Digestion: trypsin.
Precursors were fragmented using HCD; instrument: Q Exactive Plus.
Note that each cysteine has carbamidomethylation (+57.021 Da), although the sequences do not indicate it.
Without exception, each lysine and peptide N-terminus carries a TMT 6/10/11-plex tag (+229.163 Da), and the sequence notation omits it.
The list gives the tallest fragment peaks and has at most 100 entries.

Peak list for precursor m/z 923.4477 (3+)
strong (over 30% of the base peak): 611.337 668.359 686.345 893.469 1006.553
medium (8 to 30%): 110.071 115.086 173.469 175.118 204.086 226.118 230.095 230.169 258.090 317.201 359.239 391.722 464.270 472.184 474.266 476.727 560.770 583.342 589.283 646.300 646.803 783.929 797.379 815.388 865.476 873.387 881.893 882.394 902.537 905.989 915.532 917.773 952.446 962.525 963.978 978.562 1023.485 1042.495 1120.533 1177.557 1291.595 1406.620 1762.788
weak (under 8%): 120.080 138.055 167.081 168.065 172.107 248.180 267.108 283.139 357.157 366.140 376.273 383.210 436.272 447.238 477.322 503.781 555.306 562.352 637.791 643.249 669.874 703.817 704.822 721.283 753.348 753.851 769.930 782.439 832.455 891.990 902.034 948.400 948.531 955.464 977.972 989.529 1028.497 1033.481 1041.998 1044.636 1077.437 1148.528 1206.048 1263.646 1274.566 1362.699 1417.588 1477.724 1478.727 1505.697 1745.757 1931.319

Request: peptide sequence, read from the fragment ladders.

With m/z 923.4477 and charge 3+, the precursor has a neutral mass of 2767.321 Da.

y-ion series, C-terminus onward, starting at 19.018 (water plus a proton):
y1 175.118: +156.100 = R
y3 359.239: +184.121 = a gap (could be A + L/I, in either order)
y4 474.266: +115.027 = D
y6 686.345: +212.079 = a gap (could be D + P, in either order)
y7 815.388: +129.043 = E
y8 952.446: +137.058 = H
y9 1023.485: +71.039 = A
y10 1120.533: +97.048 = P
y11 1177.557: +57.024 = G
y12 1291.595: +114.038 = N
y13 1406.620: +115.025 = D
y14 1505.697: +99.077 = V
y16 1762.788: +257.091 = a gap (could be C(+57.02) + P, or E + Q, in either order)
Mass difference, last y ion to MH+: 1005.54 = residues not identified by this step

Take a proton (1.007) as the start and read the b series from the N-terminus:
b1 317.201: +316.194 = S with the terminal +229.16
b2 464.270: +147.069 = F
b3 611.337: +147.067 = F
b4 668.359: +57.022 = G
b6 893.469: +225.110 = a gap (could be P + Q, in either order)
b7 1006.553: +113.084 = L/I
b9 1263.646: +257.093 = a gap (could be C(+57.02) + P, or E + Q, in either order)
b10 1362.699: +99.053 = V
b11 1477.724: +115.025 = D

These steps get as far as SFFG(225.110 Da)L(257.093 Da)VDNGPAHE(212.079 Da)D(184.121 Da)R, leaving the gaps open. Each L may be isoleucine.

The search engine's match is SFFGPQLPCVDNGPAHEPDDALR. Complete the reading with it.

225.110: PQ, 225.111 by calculation
257.093: PC[Carbamidomethyl], 257.083 by calculation
212.079: PD, 212.080 by calculation
184.121: AL, 184.121 by calculation
Peptide mass: 2767.323 Da (calculated).

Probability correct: 99%
Peak assignments:
110.071: imm(H)
120.080: imm(F)
175.118: y1+
226.118: int PQ
230.095: int PC-CO
230.169: tag ion
258.090: int PC
267.108: int HE
283.139: int GPQ
317.201: b1+
357.157: int PCV
359.239: y3+
436.272: a2+
464.270: b2+
472.184: int PCVD
474.266: y4+
476.727: y8++
560.770: y10++
583.342: a3+
611.337: b3+
637.791: y12-NH3++
643.249: int PCVDNG
646.300: y12++
646.803: y12++ isotope
668.359: b4+
686.345: y6+
703.817: y13++
753.348: y14++
753.851: y14++ isotope
797.379: y7-H2O+
815.388: y7+
865.476: a6+
873.387: y16-NH3++
881.893: y16++
882.394: y16++ isotope
893.469: b6+
917.773: prec-NH3+++
952.446: y8+
978.562: a7+
989.529: b7-NH3+
1006.553: b7+
1023.485: y9+
1033.481: b17-NH3++
1041.998: b17++
1042.495: b17++ isotope
1120.533: y10+
1177.557: y11+
1263.646: b9+
1274.566: y12-NH3+
1291.595: y12+
1362.699: b10+
1406.620: y13+
1477.724: b11+
1478.727: b11+ isotope
1505.697: y14+
1745.757: y16-NH3+
1762.788: y16+